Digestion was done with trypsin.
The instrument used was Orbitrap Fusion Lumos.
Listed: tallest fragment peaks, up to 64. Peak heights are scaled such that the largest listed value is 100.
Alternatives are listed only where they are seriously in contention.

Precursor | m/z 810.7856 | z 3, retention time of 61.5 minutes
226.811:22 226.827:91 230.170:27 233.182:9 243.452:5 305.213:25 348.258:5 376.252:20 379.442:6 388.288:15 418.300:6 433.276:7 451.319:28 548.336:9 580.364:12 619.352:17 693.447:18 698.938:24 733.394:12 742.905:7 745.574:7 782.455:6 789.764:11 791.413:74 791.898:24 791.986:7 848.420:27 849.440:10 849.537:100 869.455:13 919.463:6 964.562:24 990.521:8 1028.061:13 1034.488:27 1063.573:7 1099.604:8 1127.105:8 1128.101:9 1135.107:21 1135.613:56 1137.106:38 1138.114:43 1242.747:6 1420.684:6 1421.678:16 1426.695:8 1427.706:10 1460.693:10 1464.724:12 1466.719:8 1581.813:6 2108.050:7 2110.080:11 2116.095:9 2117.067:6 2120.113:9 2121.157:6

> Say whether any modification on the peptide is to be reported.
Yes, as follows: a TMTpro tag on the N-terminus, a TMTpro tag on K8, deamidation on N9 and a TMTpro tag on K14.

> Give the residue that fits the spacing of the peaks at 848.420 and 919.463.
For a gap of 71.043, the match is alanine (A), with residue mass 71.037.

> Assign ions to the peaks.
305.213	tag ion
348.258	a1
376.252	b1
433.276	b2
451.319	y1
548.336	internal DK[TMTpro]
580.364	y2
619.352	b3
693.447	y3
698.938	y7++
733.394	b4
791.413	b9++
848.420	b5
849.537	y5
869.455	b11++
919.463	b6
964.562	y6
990.521	b13++
1028.061	y13++
1034.488	b7
1581.813	b9

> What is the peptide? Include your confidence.
[TMTpro]-AGWNDADK[TMTpro]N[Deamidated]GVLEK[TMTpro] [firm, 99%]

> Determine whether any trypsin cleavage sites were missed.
Number missed: 1, directly after K8.